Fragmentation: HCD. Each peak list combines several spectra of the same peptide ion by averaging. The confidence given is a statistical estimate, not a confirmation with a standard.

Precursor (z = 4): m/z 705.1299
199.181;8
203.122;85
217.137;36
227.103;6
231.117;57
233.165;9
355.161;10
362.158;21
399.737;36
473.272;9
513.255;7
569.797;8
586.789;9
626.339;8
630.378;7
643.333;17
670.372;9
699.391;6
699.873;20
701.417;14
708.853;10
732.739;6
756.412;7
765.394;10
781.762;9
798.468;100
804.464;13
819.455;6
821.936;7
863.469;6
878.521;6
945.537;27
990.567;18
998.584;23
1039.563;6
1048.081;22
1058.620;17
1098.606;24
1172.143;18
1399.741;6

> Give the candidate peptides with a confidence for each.
MVMLFTN(deam)SHTIRDVILFPAMRPVK
Conf.: 0.99
Runners-up: none in contention

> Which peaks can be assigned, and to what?
798.47 is y7+, 203.12 is a2+, 231.12 is b2+, 399.74 is y7++, 945.54 is y8+, 1098.61 is y19++, 1048.08 is y18++, 362.16 is b3+, 1172.14 is y20++, 990.57 is y17++, 1058.62 is y9+, 701.42 is y6+, 473.27 is y8++, 781.76 is y20+++, 630.38 is y5+, 878.52 is y15++, 819.46 is y21+++, 1039.56 is y18-NH3++, 732.74 is y19+++

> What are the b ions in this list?
b2 and b3.